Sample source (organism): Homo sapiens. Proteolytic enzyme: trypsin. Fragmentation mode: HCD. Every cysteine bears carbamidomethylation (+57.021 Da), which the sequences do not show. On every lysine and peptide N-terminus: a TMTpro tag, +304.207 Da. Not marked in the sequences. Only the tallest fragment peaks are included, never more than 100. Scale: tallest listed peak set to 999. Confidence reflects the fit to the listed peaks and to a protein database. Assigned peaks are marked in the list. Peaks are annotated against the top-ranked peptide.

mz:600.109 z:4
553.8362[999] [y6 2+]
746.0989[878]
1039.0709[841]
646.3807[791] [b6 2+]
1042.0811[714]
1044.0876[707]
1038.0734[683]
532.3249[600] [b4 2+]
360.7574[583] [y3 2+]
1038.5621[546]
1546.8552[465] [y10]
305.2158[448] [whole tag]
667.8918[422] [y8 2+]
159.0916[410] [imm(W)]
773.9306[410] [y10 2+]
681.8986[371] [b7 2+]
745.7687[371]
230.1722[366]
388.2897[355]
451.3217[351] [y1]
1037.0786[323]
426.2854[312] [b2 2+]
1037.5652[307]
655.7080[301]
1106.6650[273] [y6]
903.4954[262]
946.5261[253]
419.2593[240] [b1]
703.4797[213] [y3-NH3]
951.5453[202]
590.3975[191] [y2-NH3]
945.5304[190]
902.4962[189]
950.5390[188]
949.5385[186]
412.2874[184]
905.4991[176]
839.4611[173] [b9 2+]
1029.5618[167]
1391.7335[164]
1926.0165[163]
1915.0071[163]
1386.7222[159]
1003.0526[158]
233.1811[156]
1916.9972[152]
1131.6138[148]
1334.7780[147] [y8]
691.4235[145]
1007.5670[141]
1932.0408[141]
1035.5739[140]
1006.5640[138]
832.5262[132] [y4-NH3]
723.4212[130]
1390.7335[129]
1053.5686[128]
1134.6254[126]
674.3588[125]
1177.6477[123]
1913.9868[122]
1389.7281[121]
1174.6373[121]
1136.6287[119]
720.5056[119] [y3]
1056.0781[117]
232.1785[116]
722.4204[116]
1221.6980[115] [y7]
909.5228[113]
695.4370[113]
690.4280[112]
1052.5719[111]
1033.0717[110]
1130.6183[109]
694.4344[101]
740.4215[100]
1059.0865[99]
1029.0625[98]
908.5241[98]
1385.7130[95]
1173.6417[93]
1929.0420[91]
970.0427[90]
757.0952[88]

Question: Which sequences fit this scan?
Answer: NKPDIDAWELRK (very high, 99%)

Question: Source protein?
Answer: Cytochrome c oxidase subunit 5A, mitochondrial (COX5A, P20674), residues 61 to 72.